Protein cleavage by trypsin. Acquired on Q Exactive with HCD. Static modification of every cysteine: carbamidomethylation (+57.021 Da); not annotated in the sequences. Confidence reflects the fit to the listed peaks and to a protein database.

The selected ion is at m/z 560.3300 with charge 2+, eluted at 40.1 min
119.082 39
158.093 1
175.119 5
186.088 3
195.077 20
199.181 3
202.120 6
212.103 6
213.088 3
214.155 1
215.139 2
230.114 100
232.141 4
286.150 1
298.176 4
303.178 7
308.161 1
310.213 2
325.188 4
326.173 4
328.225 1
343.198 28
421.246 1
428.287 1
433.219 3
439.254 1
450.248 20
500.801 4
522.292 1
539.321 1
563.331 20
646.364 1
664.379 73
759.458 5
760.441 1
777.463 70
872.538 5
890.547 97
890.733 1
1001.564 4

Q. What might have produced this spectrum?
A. TQLLTLFAGR [very strong]

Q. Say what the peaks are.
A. 230.114 [b2+], 890.547 [y8+], 664.379 [y6+], 777.463 [y7+], 343.198 [b3+], 563.331 [y5+], 450.248 [y4+], 303.178 [y3+], 212.103 [b2-H2O+], 202.120 [a2+], 175.119 [y1+], 872.538 [y8-H2O+], 759.458 [y7-H2O+], 232.141 [y2+], 500.801 [y9-H2O++], 325.188 [b3-H2O+], 326.173 [b3-NH3+], 213.088 [b2-NH3+], 433.219 [y4-NH3+], 215.139 [int(LT)], 310.213 [int(LLT-H2O)], 539.321 [b5-H2O+], 158.093 [y1-NH3+], 286.150 [y3-NH3+], 328.225 [int(LLT)], 760.441 [y7-NH3+], 439.254 [b4-NH3+], 646.364 [y6-H2O+]

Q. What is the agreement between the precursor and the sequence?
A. Computed m/z 560.3297, giving +0.6 ppm error.

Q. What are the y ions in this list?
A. y1, y2, y3, y4, y5, y6, y7 and y8.